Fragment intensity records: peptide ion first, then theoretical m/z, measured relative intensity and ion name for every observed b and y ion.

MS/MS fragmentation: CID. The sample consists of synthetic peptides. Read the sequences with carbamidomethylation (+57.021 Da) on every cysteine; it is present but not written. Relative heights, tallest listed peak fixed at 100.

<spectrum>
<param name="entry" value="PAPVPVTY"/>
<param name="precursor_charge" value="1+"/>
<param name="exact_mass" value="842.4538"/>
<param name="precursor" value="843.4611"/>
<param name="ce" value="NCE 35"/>
<MZ>266.150 283.129 365.218 462.271 479.250 561.340 578.318 662.387 675.371 746.408</MZ>
<h>2 10 25 3 100 14 2 60 92 3</h>
<ann>"b3" "y2" "b4" "b5" "y4" "b6" "y5" "b7" "y6" "y7"</ann>
</spectrum>

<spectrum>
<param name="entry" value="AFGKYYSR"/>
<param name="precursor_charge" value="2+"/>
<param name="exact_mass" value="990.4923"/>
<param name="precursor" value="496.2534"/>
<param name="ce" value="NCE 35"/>
<MZ>175.119 219.113 262.151 276.134 358.690 387.201 404.229 409.198 425.214 460.735 567.293 588.278 716.373 730.356 773.394 817.388</MZ>
<h>5 9 5 3 9 69 5 1 29 38 8 100 9 2 60 3</h>
<ann>"y1" "b2" "y2" "b3" "y5^2" "y6^2" "b4" "b7^2" "y3" "y7^2" "b5" "y4" "y5" "b6" "y6" "b7"</ann>
</spectrum>

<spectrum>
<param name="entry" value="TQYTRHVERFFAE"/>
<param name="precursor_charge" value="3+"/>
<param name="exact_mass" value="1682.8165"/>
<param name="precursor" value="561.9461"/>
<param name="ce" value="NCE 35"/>
<MZ>219.098 230.114 325.666 393.177 394.196 443.730 449.227 508.251 513.234 517.756 586.302 595.807 646.331 650.326 659.836 669.336 727.862 733.370 768.889 787.385 791.892 798.378 897.446</MZ>
<h>2 8 4 2 6 4 2 1 15 4 2 2 13 2 1 4 100 16 42 6 10 11 4</h>
<ann>"y2" "b2" "b5^2" "b3" "b6^2" "b7^2" "y7^2" "b8^2" "y4" "y8^2" "b9^2" "y9^2" "y10^2" "b5" "b10^2" "y5" "y11^2" "b11^2" "b12^2" "b6" "y12^2" "y6" "y7"</ann>
</spectrum>

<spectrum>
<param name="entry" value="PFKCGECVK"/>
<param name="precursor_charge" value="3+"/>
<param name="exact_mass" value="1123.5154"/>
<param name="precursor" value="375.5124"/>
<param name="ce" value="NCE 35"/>
<MZ>147.113 187.115 245.128 246.181 267.131 295.641 360.163 406.212 440.704 489.712 514.239 533.254 535.254 592.276 719.318 752.307</MZ>
<h>7 2 7 3 3 1 7 10 59 10 100 1 5 12 2 25</h>
<ann>"y1" "b3^2" "b2" "y2" "b4^2" "b5^2" "b6^2" "y3" "y7^2" "b8^2" "y8^2" "b4" "y4" "y5" "b6" "y6"</ann>
</spectrum>

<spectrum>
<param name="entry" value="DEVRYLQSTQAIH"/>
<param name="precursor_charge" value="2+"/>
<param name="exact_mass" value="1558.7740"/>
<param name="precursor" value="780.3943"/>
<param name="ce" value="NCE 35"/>
<MZ>245.077 269.161 340.198 388.701 452.730 468.257 496.246 500.246 546.770 569.304 608.825 610.799 646.318 656.336 658.359 663.310 702.859 722.881 897.479 904.452 991.484 1060.542 1092.532 1220.591 1291.628 1404.712</MZ>
<h>1 6 5 3 3 2 1 6 1 4 2 5 25 11 58 6 3 68 3 28 10 5 9 12 33 100</h>
<ann>"b2" "y2" "y3" "b6^2" "b7^2" "y4" "b8^2" "b4" "b9^2" "y5" "y10^2" "b10^2" "b11^2" "y6" "y11^2" "b5" "b12^2" "y12^2" "y8" "b7" "b8" "y9" "b9" "b10" "b11" "b12"</ann>
</spectrum>

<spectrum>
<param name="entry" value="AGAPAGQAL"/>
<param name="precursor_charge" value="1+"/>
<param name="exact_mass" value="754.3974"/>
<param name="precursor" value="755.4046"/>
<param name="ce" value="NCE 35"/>
<MZ>331.198 368.193 388.219 425.214 553.273 556.309 624.310 627.346</MZ>
<h>1 4 1 9 30 100 33 12</h>
<ann>"y3" "b5" "y4" "b6" "b7" "y6" "b8" "y7"</ann>
</spectrum>

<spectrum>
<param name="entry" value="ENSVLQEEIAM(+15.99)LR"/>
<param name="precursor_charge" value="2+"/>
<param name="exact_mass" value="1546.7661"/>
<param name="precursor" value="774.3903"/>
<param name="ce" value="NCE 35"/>
<MZ>244.093 288.203 331.125 430.193 435.238 506.276 543.277 559.797 609.332 619.360 652.848 671.336 709.869 748.402 800.378 877.445 929.421 1005.503 1042.505 1113.542 1118.587 1217.656 1260.578 1304.688 1373.662</MZ>
<h>4 18 3 8 41 86 13 7 5 44 21 11 3 46 6 82 11 100 26 19 100 9 15 11 13</h>
<ann>"b2" "y2" "b3" "b4" "y3" "y4" "b5" "y9^2" "y10^2" "y5" "y11^2" "b6" "y12^2" "y6" "b7" "y7" "b8" "y8" "b9" "b10" "y9" "y10" "b11" "y11" "b12"</ann>
</spectrum>

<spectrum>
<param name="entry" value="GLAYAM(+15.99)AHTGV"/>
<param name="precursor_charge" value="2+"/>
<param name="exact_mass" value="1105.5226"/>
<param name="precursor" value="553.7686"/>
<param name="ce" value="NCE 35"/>
<MZ>171.113 242.150 276.155 351.666 405.213 413.214 416.195 433.197 466.718 468.716 476.250 484.251 495.229 525.258 623.286 631.287 694.323 702.324 831.382 865.387 932.429 936.424 989.451</MZ>
<h>8 19 7 2 14 17 2 16 11 51 18 21 23 6 11 44 10 100 17 49 2 17 1</h>
<ann>"b2" "b3" "y3" "y7^2" "b4" "y4" "b8^2" "y8^2" "b9^2" "y9^2" "b5" "y5" "b10^2" "y10^2" "b6" "y6" "b7" "y7" "b8" "y8" "b9" "y9" "b10"</ann>
</spectrum>

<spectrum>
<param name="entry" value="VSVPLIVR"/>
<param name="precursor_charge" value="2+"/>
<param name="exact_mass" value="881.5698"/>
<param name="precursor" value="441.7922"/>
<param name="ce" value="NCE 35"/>
<MZ>187.108 274.187 286.176 299.208 348.742 387.271 500.355 597.408 696.477 783.509</MZ>
<h>6 2 7 20 27 2 2 100 13 4</h>
<ann>"b2" "y2" "b3" "y5^2" "y6^2" "y3" "y4" "y5" "y6" "y7"</ann>
</spectrum>

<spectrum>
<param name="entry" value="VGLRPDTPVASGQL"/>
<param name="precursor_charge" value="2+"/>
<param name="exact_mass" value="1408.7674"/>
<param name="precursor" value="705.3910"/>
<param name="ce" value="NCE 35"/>
<MZ>260.160 317.182 404.214 426.282 468.269 475.251 503.788 523.335 547.304 570.804 574.320 575.814 627.346 638.362 639.844 655.857 671.372 739.410 772.420 836.462 935.531 984.500 1006.568 1093.600 1140.601 1150.621</MZ>
<h>4 5 12 17 2 28 7 1 23 2 11 12 6 13 100 6 36 42 9 2 83 15 66 27 2 16</h>
<ann>"y2" "y3" "y4" "b4" "b9^2" "y5" "b10^2" "b5" "b11^2" "y11^2" "y6" "b12^2" "y12^2" "b6" "b13^2" "y13^2" "y7" "b7" "y8" "b8" "b9" "y10" "b10" "b11" "y11" "b12"</ann>
</spectrum>

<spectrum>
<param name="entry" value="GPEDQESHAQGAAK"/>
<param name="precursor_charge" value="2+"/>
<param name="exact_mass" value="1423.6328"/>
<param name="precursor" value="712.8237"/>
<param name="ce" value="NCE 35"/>
<MZ>218.150 284.124 289.187 341.685 346.208 385.201 399.151 440.675 474.267 513.752 527.210 540.223 545.304 571.265 604.252 635.787 639.771 656.252 682.363 684.313 743.284 769.395 880.343 898.438 951.380 1026.496 1079.439 1136.460 1141.523 1207.497 1270.566 1278.535</MZ>
<h>6 10 4 6 35 2 22 1 31 6 16 3 62 47 10 22 7 9 42 31 9 100 59 68 48 40 60 14 44 42 12 38</h>
<ann>"y2" "b3" "y3" "y7^2" "y4" "y8^2" "b4" "b8^2" "y5" "y10^2" "b5" "b10^2" "y6" "y11^2" "b12^2" "y12^2" "b13^2" "b6" "y7" "y13^2" "b7" "y8" "b8" "y9" "b9" "y10" "b10" "b11" "y11" "b12" "y12" "b13"</ann>
</spectrum>

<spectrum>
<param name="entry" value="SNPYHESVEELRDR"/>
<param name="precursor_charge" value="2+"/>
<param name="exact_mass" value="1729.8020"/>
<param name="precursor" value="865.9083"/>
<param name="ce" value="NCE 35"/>
<MZ>290.146 446.247 458.746 462.198 502.262 559.331 566.783 586.746 599.257 635.313 643.288 688.374 721.339 728.300 765.371 778.852 815.332 817.416 822.392 914.400 916.485 1003.517 1043.443 1132.559 1172.485 1269.618 1285.570 1432.682 1441.671 1556.698</MZ>
<h>8 5 5 5 5 12 5 2 10 8 5 20 12 38 100 15 22 20 43 10 2 18 30 2 27 8 5 2 10 95</h>
<ann>"y2" "y3" "y7^2" "b4" "y8^2" "y4" "y9^2" "b10^2" "b5" "y10^2" "b11^2" "y5" "b12^2" "b6" "y12^2" "b13^2" "b7" "y6" "y13^2" "b8" "y7" "y8" "b9" "y9" "b10" "y10" "b11" "y11" "b12" "b13"</ann>
</spectrum>